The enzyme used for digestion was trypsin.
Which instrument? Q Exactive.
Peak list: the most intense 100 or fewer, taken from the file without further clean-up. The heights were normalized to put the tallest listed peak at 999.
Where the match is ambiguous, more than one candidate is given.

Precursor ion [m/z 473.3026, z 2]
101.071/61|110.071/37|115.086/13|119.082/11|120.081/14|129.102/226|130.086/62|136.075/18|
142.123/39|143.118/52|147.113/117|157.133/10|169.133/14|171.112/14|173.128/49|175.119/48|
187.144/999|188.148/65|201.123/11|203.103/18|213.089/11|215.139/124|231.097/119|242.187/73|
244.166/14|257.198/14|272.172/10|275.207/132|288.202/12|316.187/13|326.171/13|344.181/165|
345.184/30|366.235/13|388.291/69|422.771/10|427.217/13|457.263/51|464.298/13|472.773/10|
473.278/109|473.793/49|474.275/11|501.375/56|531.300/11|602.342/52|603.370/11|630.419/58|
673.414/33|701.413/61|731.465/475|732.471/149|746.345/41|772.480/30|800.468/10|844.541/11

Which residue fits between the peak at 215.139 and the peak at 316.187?
A gap of 101.048 fits threonine (T), residue mass 101.048.

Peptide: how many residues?
Its length is 8 residues.

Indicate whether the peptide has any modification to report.
No modification to report.

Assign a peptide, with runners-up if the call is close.
TITEILKK
Confidence: near certain, 99%

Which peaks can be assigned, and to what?
a(2) = 187.144, y(6) = 731.465, y(1)-H2O = 129.102, internal-ITE = 344.181, y(6) iso1 = 732.471, y(2) = 275.207, b(2) = 215.139, internal-TE = 231.097, y(1) = 147.113, internal-LK = 242.187, y(3) = 388.291, a(2) iso1 = 188.148, y(1)-NH3 = 130.086, y(5) = 630.419, y(4) = 501.375, internal-ITEI = 457.263, internal-ITE iso1 = 345.184, internal-TE-CO = 203.103, y(2)-H2O = 257.198, b(3) = 316.187, b(4)-H2O = 427.217, p-H2O++ = 464.298, y(6)++ = 366.235, internal-ITE-H2O = 326.171, y(7) = 844.541

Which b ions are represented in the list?
b2 and b3.